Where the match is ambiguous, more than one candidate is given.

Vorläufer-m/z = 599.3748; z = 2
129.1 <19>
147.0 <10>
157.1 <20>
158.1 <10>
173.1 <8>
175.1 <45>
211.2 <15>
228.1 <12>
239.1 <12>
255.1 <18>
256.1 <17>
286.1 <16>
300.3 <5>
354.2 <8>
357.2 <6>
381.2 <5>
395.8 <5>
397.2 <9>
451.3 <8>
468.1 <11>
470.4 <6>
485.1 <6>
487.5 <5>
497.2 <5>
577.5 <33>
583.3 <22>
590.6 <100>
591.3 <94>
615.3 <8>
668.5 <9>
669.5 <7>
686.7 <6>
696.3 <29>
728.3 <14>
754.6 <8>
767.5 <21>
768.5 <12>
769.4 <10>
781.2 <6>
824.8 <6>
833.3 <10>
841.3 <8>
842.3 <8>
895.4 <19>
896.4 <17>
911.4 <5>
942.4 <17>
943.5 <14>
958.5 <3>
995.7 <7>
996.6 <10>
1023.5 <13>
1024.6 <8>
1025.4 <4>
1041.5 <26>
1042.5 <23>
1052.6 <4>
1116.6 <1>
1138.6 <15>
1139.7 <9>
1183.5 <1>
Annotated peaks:
  129.1 a1
  157.1 y1-18
  175.1 y1
  228.1 a2
  239.1 b2-17
  256.1 b2
  286.1 y2-17
  357.2 b3
  470.4 b4
  485.1 y4-17
  583.3 b5
  590.6 precursor-18^2
  591.3 precursor-17^2
  615.3 y5
  696.3 b6
  728.3 y6
  767.5 b7
  768.5 b7 M+1
  841.3 y7
  895.4 b8
  942.4 y8
  1023.5 b9
  1024.6 b9 M+1
  1041.5 y9
Shortlist: {"RVTILIAQQR": "secure, 99%"}
Modified residues: none; Intensity explained: 62%; Bonds covered: 9 of 9; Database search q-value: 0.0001; Protein's organism: Xenopus laevis; Precursor neutral mass: 1196.735 Da; Order not shown by the fragments: none

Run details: The sample material stems from Xenopus laevis. Sample conditions: material: egg extract; extract: biotinylated H3.3 N-terminal tail peptide pull-down, streptavidin beads. Peptides were produced with trypsin as the protease. Fragment spectra were generated by HCD and measured on Orbitrap Fusion. Fragment masses are of low resolution, good to about 0.5 m/z.